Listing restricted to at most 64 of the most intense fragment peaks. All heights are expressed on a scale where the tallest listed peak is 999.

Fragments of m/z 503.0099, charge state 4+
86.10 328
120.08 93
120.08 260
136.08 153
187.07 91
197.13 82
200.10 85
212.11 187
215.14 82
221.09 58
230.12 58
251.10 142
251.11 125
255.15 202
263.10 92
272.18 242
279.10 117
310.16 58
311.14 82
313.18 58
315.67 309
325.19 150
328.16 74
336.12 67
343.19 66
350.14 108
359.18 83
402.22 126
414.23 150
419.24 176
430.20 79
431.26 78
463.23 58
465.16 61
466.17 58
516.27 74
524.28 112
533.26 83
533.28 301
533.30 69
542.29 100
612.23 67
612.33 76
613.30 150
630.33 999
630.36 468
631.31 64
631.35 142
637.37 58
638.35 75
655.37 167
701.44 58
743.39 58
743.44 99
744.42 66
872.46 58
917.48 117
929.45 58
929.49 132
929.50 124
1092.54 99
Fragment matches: y2 (272.18) | y3 (419.24) | y4 (533.28) | y5 (630.33) | y5(2+) (315.67) | y7 (872.46) | y8 (929.49) | y9 (1092.54) | b2 (215.14) | b3 (343.19) | b4 (414.23) | b5 (542.29) | b6 (655.37) | b8 (917.48) | y2-NH3 (255.15) | y3-NH3 (402.22) | y4-NH3 (516.27) | y5-NH3 (613.30) | b2-H2O (197.13) | b3-H2O (325.19) | b5-H2O (524.28) | b6-H2O (637.37) | b6-NH3 (638.35) | internal QA (200.10) | internal YG (221.09) | internal FD (263.10) | internal AQI (313.18) | internal QAQ (328.16) | internal DYG (336.12) | internal YGE (350.14) | internal DYGE (465.16) | immonium L/I (86.10) | immonium Y (136.08)
Assignment: LTQAQIFDYGEIPNFPR
Confidence: 99%
Modified residues: none
Chemical formula: C93H137N23O27
Theoretical neutral mass: 2008.0054 Da
Mass error: +2.5 ppm
Backbone bonds with an ion: 12 of 16
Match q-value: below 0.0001
Organism: Homo sapiens
Precursor neutral mass: 2008.010 Da
Order not fixed by the main ion series: L1-T2, F7-D8, E11-I12, P16-R17

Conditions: Material from Homo sapiens was analysed. Protease: trypsin. The instrument was TripleTOF 5600.